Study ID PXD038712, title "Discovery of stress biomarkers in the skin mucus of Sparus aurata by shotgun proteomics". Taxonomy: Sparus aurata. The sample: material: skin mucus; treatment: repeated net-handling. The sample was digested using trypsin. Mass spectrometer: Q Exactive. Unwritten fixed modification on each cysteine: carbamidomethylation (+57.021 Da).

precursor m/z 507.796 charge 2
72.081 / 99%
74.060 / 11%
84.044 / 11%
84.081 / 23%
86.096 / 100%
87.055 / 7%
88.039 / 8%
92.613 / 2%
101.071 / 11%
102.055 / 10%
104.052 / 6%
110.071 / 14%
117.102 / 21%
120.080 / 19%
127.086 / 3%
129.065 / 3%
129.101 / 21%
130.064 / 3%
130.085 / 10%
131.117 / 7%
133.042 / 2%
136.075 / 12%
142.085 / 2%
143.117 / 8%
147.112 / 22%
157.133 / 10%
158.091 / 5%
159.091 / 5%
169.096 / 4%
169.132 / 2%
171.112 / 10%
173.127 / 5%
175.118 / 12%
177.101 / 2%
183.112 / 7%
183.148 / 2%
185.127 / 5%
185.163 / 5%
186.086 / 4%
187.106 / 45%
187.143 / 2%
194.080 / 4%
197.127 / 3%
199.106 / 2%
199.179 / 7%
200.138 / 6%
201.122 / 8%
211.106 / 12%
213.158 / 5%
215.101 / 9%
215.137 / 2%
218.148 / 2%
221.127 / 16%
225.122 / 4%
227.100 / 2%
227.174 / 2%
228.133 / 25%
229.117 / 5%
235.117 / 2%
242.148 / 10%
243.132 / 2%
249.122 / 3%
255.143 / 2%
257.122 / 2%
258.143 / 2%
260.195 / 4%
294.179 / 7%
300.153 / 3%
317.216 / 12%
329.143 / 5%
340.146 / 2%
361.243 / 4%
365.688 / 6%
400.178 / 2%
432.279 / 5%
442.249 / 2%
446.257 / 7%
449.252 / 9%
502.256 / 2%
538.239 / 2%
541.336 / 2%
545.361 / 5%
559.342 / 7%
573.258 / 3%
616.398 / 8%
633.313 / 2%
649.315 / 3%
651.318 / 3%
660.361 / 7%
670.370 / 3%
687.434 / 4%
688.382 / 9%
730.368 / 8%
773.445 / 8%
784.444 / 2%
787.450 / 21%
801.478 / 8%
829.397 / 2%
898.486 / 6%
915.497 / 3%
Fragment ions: 147.112 is y1 | 260.195 is y2 | 317.216 is y3 | 446.257 is y4 | 559.342 is y5 | 688.382 is y6 | 787.450 is y7 | 228.133 is b2 | 129.101 is y1-H2O | 130.085 is y1-NH3 | 541.336 is y5-H2O | 670.370 is y6-H2O | 898.486 is y8-NH3 | 449.252 is y8-H2O++ | 211.106 is b2-NH3 | 200.138 is a2 | 143.117 is int. GL-CO | 171.112 is int. GL | 201.122 is int. VE-CO | 215.137 is int. EL-CO | 225.122 is int. EL-H2O | 229.117 is int. VE | 243.132 is int. EL | 300.153 is int. LEG | 72.081 is Imm-V | 84.044 is Imm-E-H2O | 84.081 is Imm-K-NH3 | 86.096 is Imm-L/I | 101.071 is Imm-Q | 102.055 is Imm-E
Peptide call: VQVELEGLK
Confidence in the match: very high
Alternative assignments: none in contention
Elemental formula: C45H79N11O15; Backbone bonds with an ion: 7 of 8; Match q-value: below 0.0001; Source protein: Plectin b (LOC115567390, A0A671WSJ2); Position in protein: 1083-1091; Taxon: Sparus aurata; Measured neutral mass: 1013.577 Da; Order taken from the database: V1-Q2